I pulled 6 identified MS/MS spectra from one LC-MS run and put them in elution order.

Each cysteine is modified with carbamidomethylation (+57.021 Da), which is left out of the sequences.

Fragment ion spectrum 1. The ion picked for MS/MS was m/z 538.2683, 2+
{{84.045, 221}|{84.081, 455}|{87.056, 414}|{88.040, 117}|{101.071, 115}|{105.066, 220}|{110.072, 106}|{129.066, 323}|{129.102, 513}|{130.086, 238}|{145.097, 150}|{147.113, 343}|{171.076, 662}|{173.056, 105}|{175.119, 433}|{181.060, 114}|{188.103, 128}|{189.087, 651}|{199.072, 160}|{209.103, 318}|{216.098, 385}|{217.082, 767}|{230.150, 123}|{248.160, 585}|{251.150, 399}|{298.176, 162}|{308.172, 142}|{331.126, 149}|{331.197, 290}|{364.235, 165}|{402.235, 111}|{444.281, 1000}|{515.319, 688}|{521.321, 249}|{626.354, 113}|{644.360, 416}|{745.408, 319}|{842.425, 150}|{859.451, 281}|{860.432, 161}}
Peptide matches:
- TDNTEAPVTK, probability 99%
Calculated monoisotopic mass: 1074.5193 Da
Precursor mass error: +2.5 ppm
Protein's organism: Homo sapiens
Identified fragments: imm(E-H2O) at 84.045; imm(K-NH3) at 84.081; imm(N) at 87.056; imm(D) at 88.040; y1-H2O at 129.102; y1-NH3 at 130.086; y1 at 147.113; int NT-CO at 188.103; a2 at 189.087; b2-H2O at 199.072; int NT at 216.098; b2 at 217.082; y2-H2O at 230.150; y2 at 248.160; int PVT at 298.176; b3 at 331.126; y4 at 444.281; y5 at 515.319; y6-H2O at 626.354; y6 at 644.360; y7 at 745.408; y8-NH3 at 842.425; y8 at 859.451

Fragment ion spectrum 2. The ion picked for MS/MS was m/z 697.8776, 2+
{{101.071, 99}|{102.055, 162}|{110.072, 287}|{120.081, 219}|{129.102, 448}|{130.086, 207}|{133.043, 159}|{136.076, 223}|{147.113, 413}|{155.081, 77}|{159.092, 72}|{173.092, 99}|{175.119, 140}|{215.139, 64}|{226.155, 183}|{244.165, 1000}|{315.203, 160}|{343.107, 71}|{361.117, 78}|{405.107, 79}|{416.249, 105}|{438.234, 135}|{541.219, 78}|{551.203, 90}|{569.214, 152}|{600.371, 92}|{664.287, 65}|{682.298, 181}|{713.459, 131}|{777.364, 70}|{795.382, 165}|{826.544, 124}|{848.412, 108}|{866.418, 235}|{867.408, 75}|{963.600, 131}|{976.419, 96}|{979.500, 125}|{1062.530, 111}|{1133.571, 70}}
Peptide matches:
- EACAHLLAITAPK, probability 99%
Calculated monoisotopic mass: 1393.7388 Da
Precursor mass error: +1.3 ppm
Protein's organism: Homo sapiens
Identified fragments: a1 at 102.055; imm(H) at 110.072; y1-H2O at 129.102; y1-NH3 at 130.086; imm(C(cam)) at 133.043; y1 at 147.113; a2 at 173.092; int IT at 215.139; y2-H2O at 226.155; y2 at 244.165; y3 at 315.203; b3-H2O at 343.107; b3 at 361.117; y4 at 416.249; a5 at 541.219; b5-H2O at 551.203; b5 at 569.214; y6 at 600.371; b6-H2O at 664.287; b6 at 682.298; y7 at 713.459; b7-H2O at 777.364; b7 at 795.382; y8 at 826.544; b8-H2O at 848.412; b8 at 866.418; y9 at 963.600; b9 at 979.500; b10-H2O at 1062.530; b11-H2O at 1133.571

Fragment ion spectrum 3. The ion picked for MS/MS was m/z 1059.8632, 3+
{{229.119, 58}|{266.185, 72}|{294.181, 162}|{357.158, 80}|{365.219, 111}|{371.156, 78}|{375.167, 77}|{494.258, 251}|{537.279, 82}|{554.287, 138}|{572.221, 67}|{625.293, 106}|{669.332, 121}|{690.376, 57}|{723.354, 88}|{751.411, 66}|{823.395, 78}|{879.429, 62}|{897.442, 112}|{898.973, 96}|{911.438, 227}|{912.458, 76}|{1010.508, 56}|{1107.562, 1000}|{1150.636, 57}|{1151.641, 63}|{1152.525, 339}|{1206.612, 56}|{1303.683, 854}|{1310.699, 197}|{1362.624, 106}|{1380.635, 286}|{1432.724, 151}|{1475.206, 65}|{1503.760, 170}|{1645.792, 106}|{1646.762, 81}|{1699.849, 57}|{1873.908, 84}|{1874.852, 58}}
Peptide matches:
- EVPGSEAARPEQEPPVAEPVPVCTIFSQR via the M+1 peak, probability 90%
Calculated monoisotopic mass: 3175.5608 Da
Protein's organism: Homo sapiens
Identified fragments: b2 at 229.119; int PPV at 294.181; int PVC at 357.158; int PPVA at 365.219; int PGSE at 371.156; int CTI at 375.167; int PPVAE at 494.258; y4 at 537.279; y9++ at 554.287; y6 at 751.411; b9-H2O at 879.429; b9 at 897.442; y16++ at 898.973; y7 at 911.438; y8 at 1010.508; y9 at 1107.562; y11 at 1303.683; b13-H2O at 1362.624; b13 at 1380.635; y12 at 1432.724; y13 at 1503.760; b18 at 1873.908

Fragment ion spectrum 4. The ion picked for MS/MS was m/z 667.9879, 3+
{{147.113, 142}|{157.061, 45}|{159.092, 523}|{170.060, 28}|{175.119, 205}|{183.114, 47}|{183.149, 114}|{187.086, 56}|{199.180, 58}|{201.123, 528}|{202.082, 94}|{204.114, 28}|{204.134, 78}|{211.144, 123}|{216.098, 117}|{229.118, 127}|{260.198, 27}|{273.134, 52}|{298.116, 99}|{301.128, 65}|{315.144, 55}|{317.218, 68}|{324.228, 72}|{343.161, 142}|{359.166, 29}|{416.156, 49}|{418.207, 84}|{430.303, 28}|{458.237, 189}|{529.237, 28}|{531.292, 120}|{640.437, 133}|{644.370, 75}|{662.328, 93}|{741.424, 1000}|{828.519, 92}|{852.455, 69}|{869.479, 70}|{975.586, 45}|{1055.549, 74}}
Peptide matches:
- DINWDSSQWQPLIQDR via the M+1 peak, probability 90%
Calculated monoisotopic mass: 1999.9388 Da
Protein's organism: Homo sapiens
Identified fragments: imm(W) at 159.092; y1 at 175.119; int PL-CO at 183.149; a2 at 201.123; int PL at 211.144; int SQ at 216.098; b2 at 229.118; int NW-CO at 273.134; int NW at 301.128; int QW at 315.144; int PLI at 324.228; b3 at 343.161; int NWD at 416.156; y3 at 418.207; b4 at 529.237; y4 at 531.292; y5 at 644.370; y6 at 741.424; y7-NH3 at 852.455; y7 at 869.479; y8 at 1055.549

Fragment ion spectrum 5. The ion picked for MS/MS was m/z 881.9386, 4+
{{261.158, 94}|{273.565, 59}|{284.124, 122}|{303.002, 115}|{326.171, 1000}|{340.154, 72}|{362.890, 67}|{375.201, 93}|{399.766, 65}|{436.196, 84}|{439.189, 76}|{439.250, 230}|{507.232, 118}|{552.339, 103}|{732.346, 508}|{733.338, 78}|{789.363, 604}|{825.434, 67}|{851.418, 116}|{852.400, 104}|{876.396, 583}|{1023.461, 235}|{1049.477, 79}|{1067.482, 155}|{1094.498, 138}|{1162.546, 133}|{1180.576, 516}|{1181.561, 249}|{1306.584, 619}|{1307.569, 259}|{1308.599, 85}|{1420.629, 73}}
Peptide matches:
- LSEPPEDLDALPLDLLLFLNPDAFSGPQACTR, probability 90%
Calculated monoisotopic mass: 3523.7545 Da
Precursor mass error: -8.3 ppm
Protein's organism: Homo sapiens
Identified fragments: int LF at 261.158; int PDA at 284.124; int PLD at 326.171; int FLN at 375.201; y3 at 436.196; int LPLD at 439.250; y4 at 507.232; int PLDLL at 552.339; y6 at 732.346; y7 at 789.363; y8 at 876.396; y9 at 1023.461; b10-H2O at 1049.477; b10 at 1067.482; y10 at 1094.498; b11-H2O at 1162.546; b11 at 1180.576; y12 at 1306.584; y13 at 1420.629

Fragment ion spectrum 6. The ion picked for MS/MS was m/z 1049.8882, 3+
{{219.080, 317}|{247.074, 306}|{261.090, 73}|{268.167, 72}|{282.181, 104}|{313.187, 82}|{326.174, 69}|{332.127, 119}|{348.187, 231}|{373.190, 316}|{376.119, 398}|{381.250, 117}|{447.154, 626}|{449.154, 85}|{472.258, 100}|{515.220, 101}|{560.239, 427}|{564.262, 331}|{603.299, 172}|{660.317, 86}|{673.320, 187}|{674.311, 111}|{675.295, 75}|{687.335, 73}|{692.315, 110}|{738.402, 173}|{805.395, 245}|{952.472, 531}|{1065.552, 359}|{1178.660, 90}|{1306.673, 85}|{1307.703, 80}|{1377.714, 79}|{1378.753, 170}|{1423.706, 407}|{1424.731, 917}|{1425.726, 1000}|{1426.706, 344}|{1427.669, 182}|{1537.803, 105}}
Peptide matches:
- IVCVMGPIDDSVASLVIAQLLFLQSESNK via the M+1 peak, probability 90%
Calculated monoisotopic mass: 3145.6403 Da
Protein's organism: Homo sapiens
Identified fragments: int GPI at 268.167; int IAQ at 313.187; y3 at 348.187; b3 at 373.190; b4 at 472.258; y5 at 564.262; b5 at 603.299; b6 at 660.317; y6-H2O at 674.311; y6-NH3 at 675.295; y6 at 692.315; y7 at 805.395; y8 at 952.472; y9 at 1065.552; y12 at 1377.714

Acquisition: The sample was prepared from Homo sapiens. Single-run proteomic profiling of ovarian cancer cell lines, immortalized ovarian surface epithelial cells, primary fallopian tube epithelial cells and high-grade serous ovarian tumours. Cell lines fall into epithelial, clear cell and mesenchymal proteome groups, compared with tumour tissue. Sample conditions: material: cell line; strain: OVKATE. Digestion enzyme: trypsin. Fragment ions were generated by HCD.